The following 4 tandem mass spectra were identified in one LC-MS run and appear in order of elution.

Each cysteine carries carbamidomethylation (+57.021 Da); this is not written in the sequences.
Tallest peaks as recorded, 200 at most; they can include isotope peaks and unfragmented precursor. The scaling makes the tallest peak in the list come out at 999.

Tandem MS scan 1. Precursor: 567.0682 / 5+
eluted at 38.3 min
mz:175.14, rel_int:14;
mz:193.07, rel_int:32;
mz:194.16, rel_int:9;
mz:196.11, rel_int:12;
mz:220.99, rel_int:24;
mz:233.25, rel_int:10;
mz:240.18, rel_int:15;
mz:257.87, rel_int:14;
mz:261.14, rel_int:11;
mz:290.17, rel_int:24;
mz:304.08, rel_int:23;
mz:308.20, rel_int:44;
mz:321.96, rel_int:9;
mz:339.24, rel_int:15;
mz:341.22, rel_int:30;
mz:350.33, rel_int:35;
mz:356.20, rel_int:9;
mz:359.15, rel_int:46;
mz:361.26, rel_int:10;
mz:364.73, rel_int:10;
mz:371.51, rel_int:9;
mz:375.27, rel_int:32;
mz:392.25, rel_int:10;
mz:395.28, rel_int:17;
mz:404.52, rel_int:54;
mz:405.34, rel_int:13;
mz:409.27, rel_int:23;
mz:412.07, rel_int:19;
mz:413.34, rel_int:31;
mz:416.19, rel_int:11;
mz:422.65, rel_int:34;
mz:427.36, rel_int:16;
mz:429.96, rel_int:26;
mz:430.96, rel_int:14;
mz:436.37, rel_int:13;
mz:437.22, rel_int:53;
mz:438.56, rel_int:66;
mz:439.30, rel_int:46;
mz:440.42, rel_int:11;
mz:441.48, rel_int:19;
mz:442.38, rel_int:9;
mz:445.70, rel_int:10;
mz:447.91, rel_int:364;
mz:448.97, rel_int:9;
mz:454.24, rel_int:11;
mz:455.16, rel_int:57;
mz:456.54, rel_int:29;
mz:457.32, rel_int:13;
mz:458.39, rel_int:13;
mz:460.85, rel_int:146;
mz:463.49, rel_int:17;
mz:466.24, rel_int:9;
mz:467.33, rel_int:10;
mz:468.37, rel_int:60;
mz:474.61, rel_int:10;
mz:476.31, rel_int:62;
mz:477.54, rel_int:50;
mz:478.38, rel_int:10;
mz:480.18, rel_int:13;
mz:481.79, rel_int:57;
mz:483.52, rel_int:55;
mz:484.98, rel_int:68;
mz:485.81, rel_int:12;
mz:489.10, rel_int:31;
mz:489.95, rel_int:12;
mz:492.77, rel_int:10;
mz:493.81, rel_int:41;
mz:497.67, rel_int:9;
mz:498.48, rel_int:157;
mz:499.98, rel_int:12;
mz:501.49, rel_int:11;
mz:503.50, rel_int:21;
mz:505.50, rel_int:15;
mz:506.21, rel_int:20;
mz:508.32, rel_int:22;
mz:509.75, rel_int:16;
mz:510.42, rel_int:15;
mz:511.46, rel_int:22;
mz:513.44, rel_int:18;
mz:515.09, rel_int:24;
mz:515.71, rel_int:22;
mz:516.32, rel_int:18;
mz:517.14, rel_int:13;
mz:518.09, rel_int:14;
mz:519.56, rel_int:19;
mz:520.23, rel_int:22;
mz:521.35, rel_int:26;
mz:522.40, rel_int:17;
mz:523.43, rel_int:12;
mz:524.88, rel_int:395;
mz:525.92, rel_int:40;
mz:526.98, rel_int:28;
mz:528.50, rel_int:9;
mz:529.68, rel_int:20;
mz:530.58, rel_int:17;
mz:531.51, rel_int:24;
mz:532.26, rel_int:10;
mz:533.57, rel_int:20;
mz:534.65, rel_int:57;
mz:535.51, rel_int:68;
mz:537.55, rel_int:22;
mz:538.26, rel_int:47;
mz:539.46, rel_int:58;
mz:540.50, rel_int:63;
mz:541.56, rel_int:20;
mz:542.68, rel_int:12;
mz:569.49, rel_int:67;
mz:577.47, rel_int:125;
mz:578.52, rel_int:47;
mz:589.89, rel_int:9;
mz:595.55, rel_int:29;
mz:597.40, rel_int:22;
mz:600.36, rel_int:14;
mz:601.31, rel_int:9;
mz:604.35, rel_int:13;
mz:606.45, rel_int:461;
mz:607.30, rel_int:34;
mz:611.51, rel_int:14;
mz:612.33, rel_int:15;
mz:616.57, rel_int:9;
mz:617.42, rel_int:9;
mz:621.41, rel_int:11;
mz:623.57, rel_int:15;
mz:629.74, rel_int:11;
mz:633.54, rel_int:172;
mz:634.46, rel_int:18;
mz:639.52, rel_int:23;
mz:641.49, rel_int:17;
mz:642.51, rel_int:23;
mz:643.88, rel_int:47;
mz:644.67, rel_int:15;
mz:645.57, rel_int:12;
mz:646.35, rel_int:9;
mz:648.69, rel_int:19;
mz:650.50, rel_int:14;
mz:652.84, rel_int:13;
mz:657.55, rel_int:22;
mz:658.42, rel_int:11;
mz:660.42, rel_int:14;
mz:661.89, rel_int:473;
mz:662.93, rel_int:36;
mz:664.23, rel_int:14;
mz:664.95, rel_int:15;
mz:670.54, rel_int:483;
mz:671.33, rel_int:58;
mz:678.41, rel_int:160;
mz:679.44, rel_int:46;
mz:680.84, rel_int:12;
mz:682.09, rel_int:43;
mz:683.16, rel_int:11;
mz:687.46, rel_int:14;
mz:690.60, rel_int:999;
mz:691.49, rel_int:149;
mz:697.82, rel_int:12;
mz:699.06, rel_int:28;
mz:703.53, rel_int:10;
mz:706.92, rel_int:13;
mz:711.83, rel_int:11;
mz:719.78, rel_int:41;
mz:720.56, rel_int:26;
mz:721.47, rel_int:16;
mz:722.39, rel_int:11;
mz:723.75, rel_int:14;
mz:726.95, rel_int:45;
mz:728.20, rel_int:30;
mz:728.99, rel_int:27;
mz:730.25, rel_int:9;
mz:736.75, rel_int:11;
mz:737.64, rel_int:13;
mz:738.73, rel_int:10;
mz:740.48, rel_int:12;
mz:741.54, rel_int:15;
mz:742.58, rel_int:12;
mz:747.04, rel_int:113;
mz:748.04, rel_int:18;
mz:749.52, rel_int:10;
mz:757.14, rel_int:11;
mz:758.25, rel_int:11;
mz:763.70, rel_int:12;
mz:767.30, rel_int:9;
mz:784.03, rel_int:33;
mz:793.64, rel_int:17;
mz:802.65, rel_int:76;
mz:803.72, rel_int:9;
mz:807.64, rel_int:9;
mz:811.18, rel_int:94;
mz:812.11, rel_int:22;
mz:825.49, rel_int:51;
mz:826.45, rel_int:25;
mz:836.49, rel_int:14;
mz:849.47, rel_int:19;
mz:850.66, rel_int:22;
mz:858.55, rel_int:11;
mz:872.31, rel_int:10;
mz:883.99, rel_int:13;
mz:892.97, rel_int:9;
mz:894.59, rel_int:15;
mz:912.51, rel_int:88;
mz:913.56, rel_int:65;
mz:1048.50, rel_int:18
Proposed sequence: AGIPQHHPPMAQNLQYPDDSDDEKK
Reliability: confident
Matched peaks:
- 524.88: y9 2+
- 606.45: y10 2+ +Y
- 670.54: y11 2+ +Q
- 633.54: b12 2+
- 690.60: b13 2+ +N
- 460.85: b13 3+
- 747.04: b14 2+ +L
- 498.48: b14 3+
- 811.18: b15 2+ +Q

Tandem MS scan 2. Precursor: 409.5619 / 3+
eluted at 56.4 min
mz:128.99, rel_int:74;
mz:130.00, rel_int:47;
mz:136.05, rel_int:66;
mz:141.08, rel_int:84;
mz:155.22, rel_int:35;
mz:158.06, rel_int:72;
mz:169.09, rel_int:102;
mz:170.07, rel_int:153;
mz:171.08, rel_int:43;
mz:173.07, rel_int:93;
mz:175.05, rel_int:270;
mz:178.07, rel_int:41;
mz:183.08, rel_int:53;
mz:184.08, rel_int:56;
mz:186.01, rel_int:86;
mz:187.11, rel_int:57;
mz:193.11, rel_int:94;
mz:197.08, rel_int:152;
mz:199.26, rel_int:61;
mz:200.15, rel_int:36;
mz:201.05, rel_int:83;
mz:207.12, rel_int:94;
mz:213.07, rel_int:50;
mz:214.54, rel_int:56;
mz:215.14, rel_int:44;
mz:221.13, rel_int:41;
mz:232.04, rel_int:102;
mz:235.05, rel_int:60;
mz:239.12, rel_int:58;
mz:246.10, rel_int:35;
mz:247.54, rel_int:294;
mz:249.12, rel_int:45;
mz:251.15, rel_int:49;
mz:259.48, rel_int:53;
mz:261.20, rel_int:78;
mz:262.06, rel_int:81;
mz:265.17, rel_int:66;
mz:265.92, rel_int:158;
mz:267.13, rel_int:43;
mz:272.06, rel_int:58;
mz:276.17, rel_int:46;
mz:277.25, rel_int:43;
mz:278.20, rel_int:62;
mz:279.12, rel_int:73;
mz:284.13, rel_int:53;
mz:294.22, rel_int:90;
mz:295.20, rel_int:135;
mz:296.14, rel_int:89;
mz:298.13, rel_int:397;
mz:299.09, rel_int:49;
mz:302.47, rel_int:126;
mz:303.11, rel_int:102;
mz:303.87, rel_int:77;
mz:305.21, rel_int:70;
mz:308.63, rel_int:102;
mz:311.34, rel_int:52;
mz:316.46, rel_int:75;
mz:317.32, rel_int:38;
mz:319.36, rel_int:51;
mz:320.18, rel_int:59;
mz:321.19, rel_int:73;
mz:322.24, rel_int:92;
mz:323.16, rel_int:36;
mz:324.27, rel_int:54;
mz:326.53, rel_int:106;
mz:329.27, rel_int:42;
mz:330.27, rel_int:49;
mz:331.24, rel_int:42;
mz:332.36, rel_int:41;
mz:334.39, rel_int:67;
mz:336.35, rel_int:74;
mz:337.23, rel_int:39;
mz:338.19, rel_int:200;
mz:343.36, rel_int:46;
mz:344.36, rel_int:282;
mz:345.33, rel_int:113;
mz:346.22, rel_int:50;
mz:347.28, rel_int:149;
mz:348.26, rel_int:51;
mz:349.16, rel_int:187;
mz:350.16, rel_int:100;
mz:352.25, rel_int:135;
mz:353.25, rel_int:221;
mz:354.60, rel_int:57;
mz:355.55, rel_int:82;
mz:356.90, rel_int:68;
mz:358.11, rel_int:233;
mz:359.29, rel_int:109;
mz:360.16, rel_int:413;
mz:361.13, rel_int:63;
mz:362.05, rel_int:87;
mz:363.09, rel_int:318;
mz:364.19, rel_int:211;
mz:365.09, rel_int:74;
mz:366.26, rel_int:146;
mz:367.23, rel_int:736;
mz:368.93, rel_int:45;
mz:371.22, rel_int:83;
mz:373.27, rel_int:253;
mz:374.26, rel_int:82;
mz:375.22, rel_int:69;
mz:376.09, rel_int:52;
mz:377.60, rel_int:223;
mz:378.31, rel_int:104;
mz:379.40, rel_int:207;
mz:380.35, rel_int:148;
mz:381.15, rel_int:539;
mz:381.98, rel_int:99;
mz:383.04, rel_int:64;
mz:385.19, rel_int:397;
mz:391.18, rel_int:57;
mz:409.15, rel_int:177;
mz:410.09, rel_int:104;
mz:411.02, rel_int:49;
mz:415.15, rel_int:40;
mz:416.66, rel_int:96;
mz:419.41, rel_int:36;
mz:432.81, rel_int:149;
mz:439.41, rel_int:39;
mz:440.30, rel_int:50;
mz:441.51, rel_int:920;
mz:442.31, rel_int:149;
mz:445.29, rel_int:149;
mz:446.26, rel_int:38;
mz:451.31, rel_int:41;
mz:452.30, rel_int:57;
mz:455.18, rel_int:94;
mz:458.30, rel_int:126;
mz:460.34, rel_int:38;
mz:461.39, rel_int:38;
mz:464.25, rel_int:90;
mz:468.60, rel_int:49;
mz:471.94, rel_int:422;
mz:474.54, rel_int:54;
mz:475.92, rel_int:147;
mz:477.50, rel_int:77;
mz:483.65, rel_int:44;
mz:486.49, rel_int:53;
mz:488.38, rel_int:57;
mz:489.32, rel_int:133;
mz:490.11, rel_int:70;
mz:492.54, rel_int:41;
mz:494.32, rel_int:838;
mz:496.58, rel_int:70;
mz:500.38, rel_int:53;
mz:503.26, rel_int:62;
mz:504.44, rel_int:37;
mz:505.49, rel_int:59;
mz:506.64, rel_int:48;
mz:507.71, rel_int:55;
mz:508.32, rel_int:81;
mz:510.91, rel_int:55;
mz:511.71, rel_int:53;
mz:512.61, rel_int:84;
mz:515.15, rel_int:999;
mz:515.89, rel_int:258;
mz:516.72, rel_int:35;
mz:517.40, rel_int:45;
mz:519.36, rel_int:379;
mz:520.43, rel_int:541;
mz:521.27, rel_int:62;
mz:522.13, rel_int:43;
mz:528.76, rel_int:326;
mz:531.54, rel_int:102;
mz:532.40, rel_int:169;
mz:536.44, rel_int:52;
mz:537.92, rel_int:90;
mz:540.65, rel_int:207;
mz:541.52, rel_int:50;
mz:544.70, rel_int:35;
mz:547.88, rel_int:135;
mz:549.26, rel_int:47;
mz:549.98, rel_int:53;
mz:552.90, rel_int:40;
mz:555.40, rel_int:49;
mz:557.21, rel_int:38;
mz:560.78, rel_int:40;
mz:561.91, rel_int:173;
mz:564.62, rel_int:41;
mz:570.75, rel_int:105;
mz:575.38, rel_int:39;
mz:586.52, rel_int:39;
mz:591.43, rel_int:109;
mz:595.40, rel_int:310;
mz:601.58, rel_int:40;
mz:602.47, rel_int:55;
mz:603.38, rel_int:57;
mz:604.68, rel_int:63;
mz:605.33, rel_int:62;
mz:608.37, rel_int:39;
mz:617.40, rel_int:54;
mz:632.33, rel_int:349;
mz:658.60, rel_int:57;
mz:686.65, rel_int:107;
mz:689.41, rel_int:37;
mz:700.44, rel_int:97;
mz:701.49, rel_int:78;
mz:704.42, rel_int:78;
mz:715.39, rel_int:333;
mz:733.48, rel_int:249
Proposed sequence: KWGFITVGYR
Reliability: confident
Matched peaks:
- 338.19: y2 +YR
- 494.32: y4 +VG
- 595.40: y5 +T
- 298.13: y5 2+
- 519.36: b4
- 632.33: b5 +I
- 733.48: b6 +T
- 367.23: b6 2+
- 445.29: b8 2+ +VG

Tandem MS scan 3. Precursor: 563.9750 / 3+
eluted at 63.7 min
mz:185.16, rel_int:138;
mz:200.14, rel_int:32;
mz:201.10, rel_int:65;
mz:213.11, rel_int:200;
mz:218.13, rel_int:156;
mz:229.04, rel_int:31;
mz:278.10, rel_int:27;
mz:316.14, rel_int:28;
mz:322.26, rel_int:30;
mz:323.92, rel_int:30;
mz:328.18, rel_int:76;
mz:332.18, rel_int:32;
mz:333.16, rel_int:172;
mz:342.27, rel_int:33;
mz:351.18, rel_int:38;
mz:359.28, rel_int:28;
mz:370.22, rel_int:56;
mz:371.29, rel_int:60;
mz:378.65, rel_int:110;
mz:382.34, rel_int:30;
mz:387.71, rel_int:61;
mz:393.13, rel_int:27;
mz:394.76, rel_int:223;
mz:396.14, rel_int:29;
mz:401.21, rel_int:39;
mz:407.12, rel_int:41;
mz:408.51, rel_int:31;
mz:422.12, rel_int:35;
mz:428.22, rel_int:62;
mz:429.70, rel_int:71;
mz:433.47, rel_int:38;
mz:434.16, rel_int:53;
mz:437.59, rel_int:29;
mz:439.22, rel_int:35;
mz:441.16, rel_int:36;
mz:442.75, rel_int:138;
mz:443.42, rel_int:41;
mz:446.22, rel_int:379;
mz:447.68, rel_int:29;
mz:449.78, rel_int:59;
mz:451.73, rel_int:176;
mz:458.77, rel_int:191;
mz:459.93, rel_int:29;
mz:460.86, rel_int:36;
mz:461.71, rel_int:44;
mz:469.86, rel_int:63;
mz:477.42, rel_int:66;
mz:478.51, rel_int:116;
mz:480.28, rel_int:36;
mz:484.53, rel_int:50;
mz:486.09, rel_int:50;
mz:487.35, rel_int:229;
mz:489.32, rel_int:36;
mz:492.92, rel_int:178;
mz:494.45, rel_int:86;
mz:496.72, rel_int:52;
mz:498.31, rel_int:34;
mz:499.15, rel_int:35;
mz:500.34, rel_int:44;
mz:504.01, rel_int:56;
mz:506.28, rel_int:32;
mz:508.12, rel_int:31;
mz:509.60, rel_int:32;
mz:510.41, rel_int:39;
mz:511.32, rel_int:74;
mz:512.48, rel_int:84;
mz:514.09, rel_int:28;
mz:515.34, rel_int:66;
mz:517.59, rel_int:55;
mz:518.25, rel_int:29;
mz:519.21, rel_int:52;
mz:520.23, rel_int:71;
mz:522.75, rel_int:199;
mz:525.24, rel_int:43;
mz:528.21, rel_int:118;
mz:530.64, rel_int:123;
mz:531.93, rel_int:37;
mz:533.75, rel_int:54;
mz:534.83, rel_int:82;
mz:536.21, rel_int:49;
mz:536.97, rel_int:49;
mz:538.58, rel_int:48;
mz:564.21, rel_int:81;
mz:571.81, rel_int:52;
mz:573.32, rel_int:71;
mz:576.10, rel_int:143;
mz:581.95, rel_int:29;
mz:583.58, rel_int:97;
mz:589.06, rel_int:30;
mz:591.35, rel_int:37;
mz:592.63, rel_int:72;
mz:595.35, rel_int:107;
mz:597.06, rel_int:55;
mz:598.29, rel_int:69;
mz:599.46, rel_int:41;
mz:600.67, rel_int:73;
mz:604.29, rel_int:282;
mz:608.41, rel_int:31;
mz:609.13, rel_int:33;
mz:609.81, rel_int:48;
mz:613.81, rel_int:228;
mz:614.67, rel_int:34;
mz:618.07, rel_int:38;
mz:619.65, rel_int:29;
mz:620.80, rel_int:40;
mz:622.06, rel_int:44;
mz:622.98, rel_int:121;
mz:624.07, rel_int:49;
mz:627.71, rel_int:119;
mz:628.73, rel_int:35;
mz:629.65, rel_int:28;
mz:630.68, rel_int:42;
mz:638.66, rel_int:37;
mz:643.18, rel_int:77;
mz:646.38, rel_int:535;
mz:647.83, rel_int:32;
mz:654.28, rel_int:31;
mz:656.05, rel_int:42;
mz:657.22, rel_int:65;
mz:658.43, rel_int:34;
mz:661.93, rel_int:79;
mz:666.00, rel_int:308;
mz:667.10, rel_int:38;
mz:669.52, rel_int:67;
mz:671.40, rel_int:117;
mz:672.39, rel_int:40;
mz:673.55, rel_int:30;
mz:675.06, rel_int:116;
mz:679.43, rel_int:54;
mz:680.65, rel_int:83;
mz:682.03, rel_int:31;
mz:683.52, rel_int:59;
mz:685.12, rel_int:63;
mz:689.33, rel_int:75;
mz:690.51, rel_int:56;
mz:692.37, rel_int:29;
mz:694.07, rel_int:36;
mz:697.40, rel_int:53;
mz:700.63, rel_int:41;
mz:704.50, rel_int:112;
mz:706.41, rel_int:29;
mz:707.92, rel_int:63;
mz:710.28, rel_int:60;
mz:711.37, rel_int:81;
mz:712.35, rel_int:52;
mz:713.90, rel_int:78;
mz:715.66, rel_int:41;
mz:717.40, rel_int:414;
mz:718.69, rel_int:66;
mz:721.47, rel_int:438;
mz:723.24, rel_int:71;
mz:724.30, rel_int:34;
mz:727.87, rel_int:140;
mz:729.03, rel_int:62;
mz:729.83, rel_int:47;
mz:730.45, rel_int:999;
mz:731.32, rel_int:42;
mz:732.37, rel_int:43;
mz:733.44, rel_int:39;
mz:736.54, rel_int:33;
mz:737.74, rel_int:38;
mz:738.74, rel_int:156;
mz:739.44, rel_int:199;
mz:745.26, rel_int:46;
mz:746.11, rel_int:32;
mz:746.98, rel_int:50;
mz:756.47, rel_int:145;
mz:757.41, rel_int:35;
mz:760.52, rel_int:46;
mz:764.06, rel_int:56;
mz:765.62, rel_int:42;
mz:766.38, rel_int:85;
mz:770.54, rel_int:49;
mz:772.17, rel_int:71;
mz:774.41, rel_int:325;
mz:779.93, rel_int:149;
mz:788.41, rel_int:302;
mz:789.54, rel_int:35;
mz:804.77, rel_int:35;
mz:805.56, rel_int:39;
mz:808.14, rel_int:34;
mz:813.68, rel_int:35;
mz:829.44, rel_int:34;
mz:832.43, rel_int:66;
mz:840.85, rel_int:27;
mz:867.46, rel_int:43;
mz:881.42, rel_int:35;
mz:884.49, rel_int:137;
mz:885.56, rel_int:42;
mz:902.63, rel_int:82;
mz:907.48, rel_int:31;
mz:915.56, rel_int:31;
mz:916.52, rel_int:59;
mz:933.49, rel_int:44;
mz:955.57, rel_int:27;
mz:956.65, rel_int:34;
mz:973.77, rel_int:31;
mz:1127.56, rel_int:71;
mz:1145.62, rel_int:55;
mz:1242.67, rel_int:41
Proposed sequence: IVEFDLAQQTVIDAK
Reliability: confident
Matched peaks:
- 218.13: y2 +AK
- 333.16: y3 +D
- 446.22: y4 +I
- 646.38: y6 +TV
- 774.41: y7 +Q
- 902.63: y8 +Q
- 451.73: y8 2+
- 487.35: y9 2+ +A
- 675.06: y12 2+ +FDL
- 739.44: y13 2+ +E
- 213.11: b2 +IV
- 342.27: b3 +E
- 489.32: b4 +F
- 604.29: b5 +D
- 717.40: b6 +L
- 788.41: b7 +A
- 394.76: b7 2+
- 916.52: b8 +Q
- 458.77: b8 2+
- 522.75: b9 2+ +Q
- 1145.62: b10 +T
- 622.98: b11 2+ +V
- 884.49: y8-H2O
- 442.75: y8-H2O 2+
- 534.83: y10-H2O 2+
- 666.00: y12-H2O 2+
- 730.45: y13-H2O 2+
- 779.93: y14-H2O 2+
- 613.81: b11-H2O 2+
- 727.87: b13-H2O 2+
- 185.16: a2
- 789.54: b7 isotope
- 885.56: y8-H2O isotope

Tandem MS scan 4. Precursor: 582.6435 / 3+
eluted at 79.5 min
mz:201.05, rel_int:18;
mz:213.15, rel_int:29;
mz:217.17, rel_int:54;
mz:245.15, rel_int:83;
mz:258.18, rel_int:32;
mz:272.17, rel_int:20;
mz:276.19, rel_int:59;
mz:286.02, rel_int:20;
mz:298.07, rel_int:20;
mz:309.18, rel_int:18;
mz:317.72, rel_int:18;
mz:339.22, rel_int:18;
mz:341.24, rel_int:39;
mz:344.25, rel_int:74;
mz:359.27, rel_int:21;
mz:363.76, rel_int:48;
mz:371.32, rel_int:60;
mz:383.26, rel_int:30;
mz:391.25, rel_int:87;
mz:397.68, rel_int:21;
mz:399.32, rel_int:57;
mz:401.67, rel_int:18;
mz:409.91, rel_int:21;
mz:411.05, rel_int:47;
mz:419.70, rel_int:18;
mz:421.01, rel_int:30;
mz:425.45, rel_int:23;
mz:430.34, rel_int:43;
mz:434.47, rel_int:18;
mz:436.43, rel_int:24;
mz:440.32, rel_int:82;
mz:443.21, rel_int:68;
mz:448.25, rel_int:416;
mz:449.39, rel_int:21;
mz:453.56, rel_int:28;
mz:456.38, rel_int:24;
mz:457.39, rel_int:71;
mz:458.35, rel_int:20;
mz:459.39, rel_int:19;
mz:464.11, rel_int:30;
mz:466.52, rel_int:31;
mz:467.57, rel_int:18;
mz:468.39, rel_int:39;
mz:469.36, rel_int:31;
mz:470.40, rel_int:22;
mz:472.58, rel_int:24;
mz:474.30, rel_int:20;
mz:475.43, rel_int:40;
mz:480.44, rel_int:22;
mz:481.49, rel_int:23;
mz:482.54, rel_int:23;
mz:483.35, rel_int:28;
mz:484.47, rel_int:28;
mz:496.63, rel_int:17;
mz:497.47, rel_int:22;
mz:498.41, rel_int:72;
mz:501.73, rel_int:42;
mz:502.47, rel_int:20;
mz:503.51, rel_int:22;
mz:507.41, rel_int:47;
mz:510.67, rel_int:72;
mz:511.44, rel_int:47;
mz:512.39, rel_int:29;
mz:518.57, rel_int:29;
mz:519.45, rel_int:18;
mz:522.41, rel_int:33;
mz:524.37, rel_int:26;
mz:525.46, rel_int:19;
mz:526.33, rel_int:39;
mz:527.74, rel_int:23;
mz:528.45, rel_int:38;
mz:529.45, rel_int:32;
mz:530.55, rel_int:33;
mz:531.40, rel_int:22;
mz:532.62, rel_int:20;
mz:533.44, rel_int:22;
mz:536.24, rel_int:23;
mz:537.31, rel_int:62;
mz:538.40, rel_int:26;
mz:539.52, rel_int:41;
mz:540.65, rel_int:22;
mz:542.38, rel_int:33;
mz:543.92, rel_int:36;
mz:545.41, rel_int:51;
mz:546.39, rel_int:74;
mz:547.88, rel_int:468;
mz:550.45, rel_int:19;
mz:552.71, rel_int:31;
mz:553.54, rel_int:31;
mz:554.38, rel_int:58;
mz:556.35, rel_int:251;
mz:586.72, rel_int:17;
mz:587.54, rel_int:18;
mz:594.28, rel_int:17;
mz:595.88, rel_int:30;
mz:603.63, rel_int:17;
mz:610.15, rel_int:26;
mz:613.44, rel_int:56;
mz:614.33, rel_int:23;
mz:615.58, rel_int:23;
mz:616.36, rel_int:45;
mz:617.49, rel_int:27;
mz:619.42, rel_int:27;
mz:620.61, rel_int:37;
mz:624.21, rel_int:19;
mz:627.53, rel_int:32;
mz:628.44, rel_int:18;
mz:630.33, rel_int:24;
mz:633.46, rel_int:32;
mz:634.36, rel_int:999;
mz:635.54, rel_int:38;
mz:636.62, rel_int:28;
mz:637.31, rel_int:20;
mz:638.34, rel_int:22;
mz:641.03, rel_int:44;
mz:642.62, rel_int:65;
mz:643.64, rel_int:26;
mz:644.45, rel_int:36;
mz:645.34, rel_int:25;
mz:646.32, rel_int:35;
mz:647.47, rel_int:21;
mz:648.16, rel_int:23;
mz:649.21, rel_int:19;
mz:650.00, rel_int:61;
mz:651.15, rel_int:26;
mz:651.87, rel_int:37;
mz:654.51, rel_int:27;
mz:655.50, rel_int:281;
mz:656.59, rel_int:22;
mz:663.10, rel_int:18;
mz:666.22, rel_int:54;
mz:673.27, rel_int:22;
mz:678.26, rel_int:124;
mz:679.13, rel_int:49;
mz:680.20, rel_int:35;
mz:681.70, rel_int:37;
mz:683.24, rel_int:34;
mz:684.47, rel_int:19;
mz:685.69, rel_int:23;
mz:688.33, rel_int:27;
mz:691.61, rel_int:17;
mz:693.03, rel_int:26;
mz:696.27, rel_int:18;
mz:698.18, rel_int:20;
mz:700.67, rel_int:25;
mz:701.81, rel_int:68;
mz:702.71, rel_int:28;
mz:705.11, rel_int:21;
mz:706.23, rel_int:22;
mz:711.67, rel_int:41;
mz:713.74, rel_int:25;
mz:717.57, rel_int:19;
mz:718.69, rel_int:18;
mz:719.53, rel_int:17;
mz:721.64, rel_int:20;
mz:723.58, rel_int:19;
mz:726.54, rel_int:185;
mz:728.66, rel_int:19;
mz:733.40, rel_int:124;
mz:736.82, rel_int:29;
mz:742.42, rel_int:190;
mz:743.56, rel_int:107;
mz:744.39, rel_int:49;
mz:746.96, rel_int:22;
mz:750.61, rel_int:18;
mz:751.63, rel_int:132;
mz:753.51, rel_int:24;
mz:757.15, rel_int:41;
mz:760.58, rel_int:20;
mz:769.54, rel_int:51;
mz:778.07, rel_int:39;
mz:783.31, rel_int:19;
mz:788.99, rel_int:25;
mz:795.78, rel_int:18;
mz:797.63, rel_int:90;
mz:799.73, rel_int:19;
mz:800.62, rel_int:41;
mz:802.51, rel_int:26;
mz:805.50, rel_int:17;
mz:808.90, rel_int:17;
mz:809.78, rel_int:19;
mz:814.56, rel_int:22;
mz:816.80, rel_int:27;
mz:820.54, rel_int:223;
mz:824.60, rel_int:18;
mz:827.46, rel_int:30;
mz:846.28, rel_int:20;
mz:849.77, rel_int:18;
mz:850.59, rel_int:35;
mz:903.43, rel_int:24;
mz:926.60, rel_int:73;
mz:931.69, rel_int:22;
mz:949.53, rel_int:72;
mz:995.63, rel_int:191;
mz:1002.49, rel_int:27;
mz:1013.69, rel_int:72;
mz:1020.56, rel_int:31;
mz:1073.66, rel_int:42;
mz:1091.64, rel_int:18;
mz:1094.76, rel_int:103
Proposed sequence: IMVLVVAAESVWGDEK
Reliability: confident
Matched peaks:
- 276.19: y2 +EK
- 391.25: y3 +D
- 448.25: y4 +G
- 634.36: y5 +W
- 733.40: y6 +V
- 820.54: y7 +S
- 949.53: y8 +E
- 1020.56: y9 +A
- 751.63: y14 2+
- 245.15: b2 +IM
- 344.25: b3 +V
- 457.39: b4 +L
- 556.35: b5 +V
- 655.50: b6 +V
- 726.54: b7 +A
- 797.63: b8 +A
- 926.60: b9 +E
- 1013.69: b10 +S
- 678.26: b13 2+ +VWG
- 742.42: y14-H2O 2+
- 440.32: b4-NH3
- 995.63: b10-H2O
- 1094.76: b11-H2O
- 547.88: b11-H2O 2+
- 449.39: y4 isotope
- 458.35: b4 isotope
- 635.54: y5 isotope
- 656.59: b6 isotope

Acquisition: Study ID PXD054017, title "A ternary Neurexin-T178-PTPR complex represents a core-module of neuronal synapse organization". The study covers Mus musculus and Rattus norvegicus. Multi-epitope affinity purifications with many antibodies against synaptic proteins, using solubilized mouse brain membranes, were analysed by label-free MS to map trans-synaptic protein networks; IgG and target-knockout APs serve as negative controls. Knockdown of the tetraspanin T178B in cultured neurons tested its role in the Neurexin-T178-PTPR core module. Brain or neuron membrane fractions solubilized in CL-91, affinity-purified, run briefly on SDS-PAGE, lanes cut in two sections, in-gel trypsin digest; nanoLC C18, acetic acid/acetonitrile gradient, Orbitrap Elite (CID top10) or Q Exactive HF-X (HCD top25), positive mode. Experimental condition: material: brain membrane fraction; treatment: affinity purification with anti-NRX1-3; method: Orbitrap Elite, CID top10. Proteins were digested with trypsin. Which fragmentation method? CID. The fragment scans are low resolution (about ±0.5 m/z).